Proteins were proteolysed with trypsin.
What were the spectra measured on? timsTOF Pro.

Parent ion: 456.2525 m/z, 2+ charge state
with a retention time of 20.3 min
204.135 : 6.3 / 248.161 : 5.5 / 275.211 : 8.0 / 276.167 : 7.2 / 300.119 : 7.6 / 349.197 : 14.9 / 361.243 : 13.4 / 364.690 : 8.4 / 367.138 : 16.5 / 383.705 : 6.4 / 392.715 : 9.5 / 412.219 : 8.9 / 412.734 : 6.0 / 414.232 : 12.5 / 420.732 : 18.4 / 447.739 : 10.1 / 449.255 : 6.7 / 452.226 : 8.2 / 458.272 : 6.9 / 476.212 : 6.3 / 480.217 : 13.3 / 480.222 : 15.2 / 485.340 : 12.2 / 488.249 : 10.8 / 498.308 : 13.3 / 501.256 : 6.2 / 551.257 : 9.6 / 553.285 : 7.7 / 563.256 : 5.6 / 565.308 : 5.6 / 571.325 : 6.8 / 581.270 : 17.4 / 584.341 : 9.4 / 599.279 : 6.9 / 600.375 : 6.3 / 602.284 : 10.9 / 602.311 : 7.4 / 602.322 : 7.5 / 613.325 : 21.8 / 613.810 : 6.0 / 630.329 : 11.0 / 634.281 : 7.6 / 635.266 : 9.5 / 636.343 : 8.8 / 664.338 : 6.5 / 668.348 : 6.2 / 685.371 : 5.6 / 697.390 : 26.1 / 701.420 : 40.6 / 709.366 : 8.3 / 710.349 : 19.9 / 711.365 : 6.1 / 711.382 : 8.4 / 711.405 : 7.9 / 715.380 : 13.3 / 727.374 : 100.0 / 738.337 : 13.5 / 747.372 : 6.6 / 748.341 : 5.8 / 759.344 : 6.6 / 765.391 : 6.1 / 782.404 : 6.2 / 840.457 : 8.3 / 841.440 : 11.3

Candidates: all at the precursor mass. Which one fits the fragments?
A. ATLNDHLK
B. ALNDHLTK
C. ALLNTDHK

Answer: B, ALNDHLTK. In terms of matched b and y ions, the counts are 3 for A, 10 for B and 4 for C.

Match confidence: very strong, 99%
Annotation:
y_2 248.16
y_3 361.24
y_4 498.31
y_5 613.33
y_6 727.37
y_7 840.46
y_7²⁺ 420.73
b_5 551.26
b_6 664.34
b_7 765.39
y_6-H2O 709.37
y_6-NH3 710.35
y_7-NH3²⁺ 412.22
b_7-H2O 747.37
a_6 636.34
p-NH3²⁺ 447.74
internal NDH 367.14
internal LNDH 480.22